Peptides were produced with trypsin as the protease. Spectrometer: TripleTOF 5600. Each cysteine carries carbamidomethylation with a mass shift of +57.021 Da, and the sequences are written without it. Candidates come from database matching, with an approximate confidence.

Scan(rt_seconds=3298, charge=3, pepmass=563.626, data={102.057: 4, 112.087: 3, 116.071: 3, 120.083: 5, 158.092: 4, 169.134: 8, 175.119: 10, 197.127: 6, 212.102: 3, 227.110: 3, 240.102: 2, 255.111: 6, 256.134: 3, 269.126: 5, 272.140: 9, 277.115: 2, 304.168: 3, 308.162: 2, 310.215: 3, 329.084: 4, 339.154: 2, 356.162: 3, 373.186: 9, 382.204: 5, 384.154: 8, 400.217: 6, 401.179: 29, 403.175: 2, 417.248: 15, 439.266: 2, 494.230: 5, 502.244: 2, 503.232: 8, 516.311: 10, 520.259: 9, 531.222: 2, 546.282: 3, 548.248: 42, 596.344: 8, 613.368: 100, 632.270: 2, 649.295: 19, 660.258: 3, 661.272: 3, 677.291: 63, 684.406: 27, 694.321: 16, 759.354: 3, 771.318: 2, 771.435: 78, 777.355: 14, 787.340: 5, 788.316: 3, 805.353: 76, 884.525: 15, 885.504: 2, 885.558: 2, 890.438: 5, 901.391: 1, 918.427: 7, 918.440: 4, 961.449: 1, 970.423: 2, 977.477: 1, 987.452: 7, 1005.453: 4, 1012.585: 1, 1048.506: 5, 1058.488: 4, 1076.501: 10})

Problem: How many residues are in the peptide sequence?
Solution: Residues: 14.

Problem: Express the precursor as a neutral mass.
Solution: Neutral mass: 1687.856 Da; formula: (m/z − 1.00728) × 3.

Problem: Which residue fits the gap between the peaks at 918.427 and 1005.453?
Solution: The observed gap, 87.026, agrees with the residue mass of serine (S), 87.032.

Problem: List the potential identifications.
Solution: RDEFEQISAPVLER - almost certain

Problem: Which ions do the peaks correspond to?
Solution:
y1	175.119
y2	304.168
y3	417.248
y4	516.311
y5	613.368
y6	684.406
y7	771.435
y8	884.525
y9	1012.585
b2	272.140
b3	401.179
b4	548.248
b5	677.291
b5^2+	339.154
b6	805.353
b6^2+	403.175
b7	918.427
b8	1005.453
b8^2+	503.232
b9	1076.501
y1-17	158.092
y3-17	400.217
y5-17	596.344
b2-17	255.111
b3-17	384.154
b4-17	531.222
b5-17	660.258
b6-18	787.340
b6-17	788.316
b7-17	901.391
b8-18	987.452
b8-18^2+	494.230
b9-18	1058.488
a3	373.186
a5	649.295
a6	777.355
a7	890.438
a8	977.477
a9	1048.506
internal PV-28	169.134
internal PV	197.127
internal PVL	310.215
Imm-R-17	112.087
Imm-F	120.083

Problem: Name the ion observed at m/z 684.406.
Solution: That peak, m/z 684.406, is y6: the last 6 residues (APVLER), charge 1+.